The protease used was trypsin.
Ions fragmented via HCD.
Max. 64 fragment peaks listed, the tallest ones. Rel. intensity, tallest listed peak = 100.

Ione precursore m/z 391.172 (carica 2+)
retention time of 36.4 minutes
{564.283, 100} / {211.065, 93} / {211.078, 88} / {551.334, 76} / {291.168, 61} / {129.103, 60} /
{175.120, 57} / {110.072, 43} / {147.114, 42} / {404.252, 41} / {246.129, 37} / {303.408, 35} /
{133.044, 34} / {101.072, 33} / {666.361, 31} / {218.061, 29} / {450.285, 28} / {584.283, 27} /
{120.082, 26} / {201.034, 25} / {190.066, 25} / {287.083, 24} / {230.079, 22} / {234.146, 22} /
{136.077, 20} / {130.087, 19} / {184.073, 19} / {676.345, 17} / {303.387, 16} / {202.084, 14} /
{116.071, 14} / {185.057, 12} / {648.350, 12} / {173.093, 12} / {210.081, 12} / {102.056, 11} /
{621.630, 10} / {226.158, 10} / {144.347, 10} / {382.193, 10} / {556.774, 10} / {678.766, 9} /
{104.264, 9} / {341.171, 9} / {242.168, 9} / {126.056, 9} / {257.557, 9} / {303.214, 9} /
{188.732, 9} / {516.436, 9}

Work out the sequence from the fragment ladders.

Neutral mass 780.329 Da (precursor m/z 391.172, 2+).

y ions read from the C-terminal end; the starting point is water plus a proton (19.018):
y1 147.114: +128.096 = K
y2 234.146: +87.032 = S
y3 291.168: +57.022 = G
y4 404.252: +113.084 = L/I
y5 564.283: +160.031 = C(+57.02)
Interval from the last y ion to the full peptide (MH+): 217.05 = maybe C(+57.02) + G; order not shown

So far the sequence reads [gap 217.05]C(+57.02)LGSK, with masses in place of the unread parts. Any L could be I.

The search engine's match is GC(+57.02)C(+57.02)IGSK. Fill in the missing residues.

217.05 Da is GC(+57.02), whose residues add up to 217.052.
Its calculated mass is 780.326 Da, and the precursor gives 780.329.

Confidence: 99%
What each peak is: 564.283 = y5 | 291.168 = y3 | 129.103 = y1-H2O | 147.114 = y1 | 404.252 = y4 | 133.044 = Imm-C(cam) | 218.061 = b2 | 190.066 = a2 | 234.146 = y2 | 130.087 = y1-NH3